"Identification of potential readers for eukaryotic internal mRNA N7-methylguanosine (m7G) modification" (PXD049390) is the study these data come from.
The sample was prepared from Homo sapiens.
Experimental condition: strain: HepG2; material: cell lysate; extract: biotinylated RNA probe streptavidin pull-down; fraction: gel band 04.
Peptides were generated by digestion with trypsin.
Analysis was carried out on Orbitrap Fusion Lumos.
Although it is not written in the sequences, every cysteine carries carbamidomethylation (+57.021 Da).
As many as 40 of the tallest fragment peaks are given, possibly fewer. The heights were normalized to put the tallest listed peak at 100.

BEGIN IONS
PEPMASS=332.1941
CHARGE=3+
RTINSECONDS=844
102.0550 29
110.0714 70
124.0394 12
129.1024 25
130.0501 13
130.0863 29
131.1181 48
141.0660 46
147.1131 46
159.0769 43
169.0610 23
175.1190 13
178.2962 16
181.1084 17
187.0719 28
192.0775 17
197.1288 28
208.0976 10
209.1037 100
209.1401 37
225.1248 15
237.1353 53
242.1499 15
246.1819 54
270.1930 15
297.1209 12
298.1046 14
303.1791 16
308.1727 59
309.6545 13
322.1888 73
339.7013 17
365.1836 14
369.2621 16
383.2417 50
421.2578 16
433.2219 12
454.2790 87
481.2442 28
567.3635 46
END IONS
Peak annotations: 102.0550 E immonium | 110.0714 H immonium | 129.1024 y1-H2O | 130.0863 y1-NH3 | 147.1131 y1 | 225.1248 b2-NH3 | 242.1499 b2 | 246.1819 y2 | 308.1727 AHV internal | 322.1888 IAH internal | 339.7013 y6-H2O(2+) | 383.2417 y3 | 421.2578 IAHV internal | 454.2790 y4 | 567.3635 y5
Rank 1: LQGEIAHVK
Probability correct: 99%
Molecular formula: C44H75N13O13
Mass error: -0.3 ppm
Intensity explained: 50%
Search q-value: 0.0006
Protein's organism: Homo sapiens
Order not fixed by the main ion series: L1-Q2, G3-E4